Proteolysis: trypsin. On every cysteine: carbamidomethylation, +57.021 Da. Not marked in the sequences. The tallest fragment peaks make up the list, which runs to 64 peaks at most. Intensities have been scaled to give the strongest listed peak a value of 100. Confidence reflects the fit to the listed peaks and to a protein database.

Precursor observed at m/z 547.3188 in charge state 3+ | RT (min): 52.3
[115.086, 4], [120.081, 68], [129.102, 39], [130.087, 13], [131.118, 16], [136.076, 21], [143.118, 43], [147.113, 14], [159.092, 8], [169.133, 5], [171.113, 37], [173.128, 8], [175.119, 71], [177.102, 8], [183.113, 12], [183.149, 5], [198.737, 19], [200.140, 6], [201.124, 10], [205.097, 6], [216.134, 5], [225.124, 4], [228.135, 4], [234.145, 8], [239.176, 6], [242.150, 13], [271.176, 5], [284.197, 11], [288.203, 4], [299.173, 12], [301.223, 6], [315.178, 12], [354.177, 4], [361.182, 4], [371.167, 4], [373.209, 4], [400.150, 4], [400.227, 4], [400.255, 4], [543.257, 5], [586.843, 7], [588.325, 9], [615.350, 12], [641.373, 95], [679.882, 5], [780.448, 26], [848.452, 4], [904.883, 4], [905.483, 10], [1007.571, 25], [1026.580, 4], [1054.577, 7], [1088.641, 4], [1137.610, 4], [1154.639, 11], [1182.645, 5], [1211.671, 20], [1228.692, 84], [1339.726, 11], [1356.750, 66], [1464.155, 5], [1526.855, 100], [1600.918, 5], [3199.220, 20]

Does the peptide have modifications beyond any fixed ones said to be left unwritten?
The answer is no.

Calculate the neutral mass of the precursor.
Multiplying (m/z − 1.00728) by 3 gives a neutral mass of 1638.935 Da.

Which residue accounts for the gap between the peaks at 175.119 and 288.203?
The distance between the peaks is 113.084, which fits the residue mass of leucine or isoleucine (L/I), 113.084.

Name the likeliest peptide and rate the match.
{"LGLQGFNIRPGQAIR": 0.99}

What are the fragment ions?
imm(F) (120.08); a2 (143.12); b2 (171.11); y1 (175.12); int. GF-CO (177.10); int. NI-CO (200.14); int. GF (205.10); int. NI (228.14); int. LQ (242.15); y2-NH3 (271.18); b3 (284.20); y2 (288.20); int. GLQ (299.17); int. PGQA (354.18); y6 (641.37); y7-NH3 (780.45); y9-NH3 (1007.57); y10-NH3 (1154.64); y11-NH3 (1211.67); y11 (1228.69); y12-NH3 (1339.73); y12 (1356.75); y14 (1526.86)

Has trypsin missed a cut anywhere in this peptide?
No.

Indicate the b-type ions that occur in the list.
b2 and b3.

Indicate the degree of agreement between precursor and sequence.
The computed m/z is 547.3179; the error is therefore +1.7 ppm.